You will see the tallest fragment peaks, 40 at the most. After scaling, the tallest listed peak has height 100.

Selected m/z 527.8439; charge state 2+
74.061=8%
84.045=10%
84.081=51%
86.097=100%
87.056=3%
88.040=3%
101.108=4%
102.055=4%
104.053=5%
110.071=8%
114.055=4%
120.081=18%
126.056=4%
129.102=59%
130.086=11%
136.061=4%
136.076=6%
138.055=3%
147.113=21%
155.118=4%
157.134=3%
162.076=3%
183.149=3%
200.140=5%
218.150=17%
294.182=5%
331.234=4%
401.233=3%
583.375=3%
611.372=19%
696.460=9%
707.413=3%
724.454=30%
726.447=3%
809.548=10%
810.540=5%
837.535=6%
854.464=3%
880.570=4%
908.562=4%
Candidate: PLRMLLIAK - near certain
PTMs: none; Error: -0.0 ppm; Intensity explained: 78%; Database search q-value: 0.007; Species: Homo sapiens; Residues whose order the peaks leave open: P1-L5
Annotated peaks:
147.113 → y1
218.150 → y2
331.234 → y3
611.372 → b5
724.454 → b6
837.535 → b7
129.102 → y1-H2O
130.086 → y1-NH3
200.140 → y2-H2O
183.149 → a2
583.375 → a5
696.460 → a6
809.548 → a7
401.233 → internal-LRM
84.081 → imm K-NH3
86.097 → imm L/I
101.108 → imm K
104.053 → imm M
810.540 → a7 13C

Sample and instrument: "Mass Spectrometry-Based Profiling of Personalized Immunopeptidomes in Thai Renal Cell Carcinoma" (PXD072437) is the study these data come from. Organism(s): Homo sapiens. Experimental condition: material: kidney tumour tissue; clinical group: renal cell carcinoma; extract: HLA class I immunopeptides (W6/32 immunoprecipitation); fraction: 5. Which protease was used? None; the peptides were measured undigested. Spectrometer: Q Exactive HF.